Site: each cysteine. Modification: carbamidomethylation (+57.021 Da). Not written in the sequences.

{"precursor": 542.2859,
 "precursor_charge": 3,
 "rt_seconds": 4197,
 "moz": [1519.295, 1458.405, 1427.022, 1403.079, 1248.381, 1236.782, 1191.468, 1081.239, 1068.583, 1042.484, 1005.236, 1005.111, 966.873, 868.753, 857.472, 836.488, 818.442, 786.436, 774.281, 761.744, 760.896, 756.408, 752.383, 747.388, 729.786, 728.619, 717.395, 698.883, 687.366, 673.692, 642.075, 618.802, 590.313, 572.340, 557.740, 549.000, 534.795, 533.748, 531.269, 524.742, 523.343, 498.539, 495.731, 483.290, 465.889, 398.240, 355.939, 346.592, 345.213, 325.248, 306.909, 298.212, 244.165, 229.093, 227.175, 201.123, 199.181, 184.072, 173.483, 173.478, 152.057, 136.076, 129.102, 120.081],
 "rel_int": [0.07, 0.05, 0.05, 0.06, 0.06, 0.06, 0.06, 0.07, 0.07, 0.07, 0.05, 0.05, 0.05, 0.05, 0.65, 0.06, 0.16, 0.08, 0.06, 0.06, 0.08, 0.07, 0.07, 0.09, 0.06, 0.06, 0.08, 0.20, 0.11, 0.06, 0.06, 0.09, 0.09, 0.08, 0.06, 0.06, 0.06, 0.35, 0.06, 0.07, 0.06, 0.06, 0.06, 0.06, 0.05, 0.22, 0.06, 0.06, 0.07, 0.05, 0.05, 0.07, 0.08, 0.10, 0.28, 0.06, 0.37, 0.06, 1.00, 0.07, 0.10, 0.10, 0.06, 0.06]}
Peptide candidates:
1. NNSLQHLTGYVPGPK, probability 90%
Precursor mass error: -0.6 ppm | Matched intensity: 19% | From protein: E2 ubiquitin-conjugating enzyme (CHLRE_01g046850v5, A0A2K3E7S5) | Organism: Chlamydomonas reinhardtii | Order not fixed by the main ion series: S3-Q5, H6-L7, G9-V11, P12-G13, P14-K15
Marked peaks:
* 129.102 = y1-H2O
* 136.076 = Imm-Y
* 229.093 = b2
* 244.165 = y2
* 398.240 = y4
* 534.795 = y10(2+)
* 590.313 = y11-NH3(2+)
* 698.883 = y13(2+)
* 717.395 = y7
* 747.388 = y14-NH3(2+)
* 818.442 = y8
* 1068.583 = y10
Probably mixed in: IIAVDINPTK, charge 2, m/z 542.32; its peaks: b2 227.175, b3 298.212, y3 345.213, y5 572.340, y6 687.366, y7 786.436, b8 836.488, y8 857.472

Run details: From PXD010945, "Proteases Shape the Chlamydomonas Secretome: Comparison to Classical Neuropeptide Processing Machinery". Organism: Chlamydomonas reinhardtii. Experimental condition: material: soluble secretome of mating gametes; extract: SDS-PAGE gel slice, tryptic digest. The digestion used trypsin. The spectra come from Orbitrap Fusion, and fragmentation was by HCD.